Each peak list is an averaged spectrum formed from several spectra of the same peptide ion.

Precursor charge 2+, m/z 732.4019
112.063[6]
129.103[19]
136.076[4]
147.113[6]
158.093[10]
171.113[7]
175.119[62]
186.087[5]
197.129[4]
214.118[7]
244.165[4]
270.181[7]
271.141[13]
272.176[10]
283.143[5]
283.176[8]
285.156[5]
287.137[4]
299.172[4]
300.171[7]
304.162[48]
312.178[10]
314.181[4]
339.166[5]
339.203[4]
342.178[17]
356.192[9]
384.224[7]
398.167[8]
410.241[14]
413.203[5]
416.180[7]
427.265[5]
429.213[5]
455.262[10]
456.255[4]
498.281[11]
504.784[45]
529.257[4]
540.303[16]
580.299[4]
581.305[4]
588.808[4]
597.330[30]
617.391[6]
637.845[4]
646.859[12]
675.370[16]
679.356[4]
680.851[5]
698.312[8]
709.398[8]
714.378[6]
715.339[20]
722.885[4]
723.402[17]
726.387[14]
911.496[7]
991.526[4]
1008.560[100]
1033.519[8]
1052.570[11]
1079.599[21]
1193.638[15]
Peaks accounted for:
m/z 175.119: y_1 +R
m/z 312.178: y_2 +H
m/z 498.281: y_4 +SV
m/z 726.387: y_6 +EV
m/z 171.113: b_2 +IG
m/z 270.181: b_3 +V
m/z 384.224: b_4 +N
m/z 455.262: b_5 +A
m/z 158.093: y_1-NH3
m/z 991.526: y_8-H2O
m/z 588.808: y_10-H2O(2+)
m/z 427.265: a_5
m/z 723.402: precursor-H2O(2+)
m/z 271.141: int. GVN
m/z 283.143: int. NAP
m/z 285.156: int. VNA
m/z 342.178: int. GVNA
m/z 413.203: int. PK[+58.0055]E
Candidate peptides: {"IGVNAPK[+58.0055]EVSVHR": 0.99}
Modifications: carboxymethylation on K7
Elemental formula: C63H106N20O20
Calculated monoisotopic mass: 1462.7892 Da
Share of listed intensity explained: 28%
Bond coverage: 8 of 12
Order taken from the database: I1-G2, P6-K7, E8-V9, S10-V11

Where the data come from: The origin of the sample is Escherichia coli. The spectra were recorded with HCD fragmentation.